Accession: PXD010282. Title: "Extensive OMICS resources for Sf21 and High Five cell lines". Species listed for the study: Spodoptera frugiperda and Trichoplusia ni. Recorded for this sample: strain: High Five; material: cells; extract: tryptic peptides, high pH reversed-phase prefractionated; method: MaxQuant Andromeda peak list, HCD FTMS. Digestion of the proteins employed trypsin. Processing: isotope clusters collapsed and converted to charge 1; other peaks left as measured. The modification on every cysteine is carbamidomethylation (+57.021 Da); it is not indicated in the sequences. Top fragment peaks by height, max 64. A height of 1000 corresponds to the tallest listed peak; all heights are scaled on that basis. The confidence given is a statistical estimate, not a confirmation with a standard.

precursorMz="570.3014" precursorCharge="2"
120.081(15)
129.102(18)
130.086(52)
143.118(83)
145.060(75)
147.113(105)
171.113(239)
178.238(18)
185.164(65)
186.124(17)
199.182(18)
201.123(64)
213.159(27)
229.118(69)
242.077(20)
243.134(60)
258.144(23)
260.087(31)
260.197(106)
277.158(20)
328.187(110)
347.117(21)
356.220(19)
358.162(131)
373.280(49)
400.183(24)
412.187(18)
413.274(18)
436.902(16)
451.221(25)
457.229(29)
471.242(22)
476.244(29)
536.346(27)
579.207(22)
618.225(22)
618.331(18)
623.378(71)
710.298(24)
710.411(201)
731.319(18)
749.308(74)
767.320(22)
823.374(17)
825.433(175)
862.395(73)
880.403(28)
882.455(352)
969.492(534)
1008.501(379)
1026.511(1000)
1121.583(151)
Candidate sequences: {"LGSGDSSYIIK": "confident"}
Elemental formula: C50H82N12O18
Theoretical neutral mass: 1138.5870 Da
Mass error: +1.1 ppm
Explained intensity: 79%
Bonds covered: 10 of 10
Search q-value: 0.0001
Measured neutral mass: 1138.588 Da
Order not shown by the fragments: none
Interpreted peaks: 147.113 is y1+, 260.197 is y2+, 373.280 is y3+, 536.346 is y4+, 623.378 is y5+, 710.411 is y6+, 825.433 is y7+, 882.455 is y8+, 969.492 is y9+, 1026.511 is y10+, 171.113 is b2+, 258.144 is b3+, 767.320 is b8+, 880.403 is b9+, 129.102 is y1-H2O+, 130.086 is y1-NH3+, 476.244 is y9-H2O++, 1008.501 is y10-H2O+, 412.187 is b5-H2O+, 749.308 is b8-H2O+, 862.395 is b9-H2O+, 143.118 is a2+, 145.060 is internal GS, 242.077 is internal SGD-H2O, 260.087 is internal SGD, 347.117 is internal SGDS, 451.221 is internal SSYI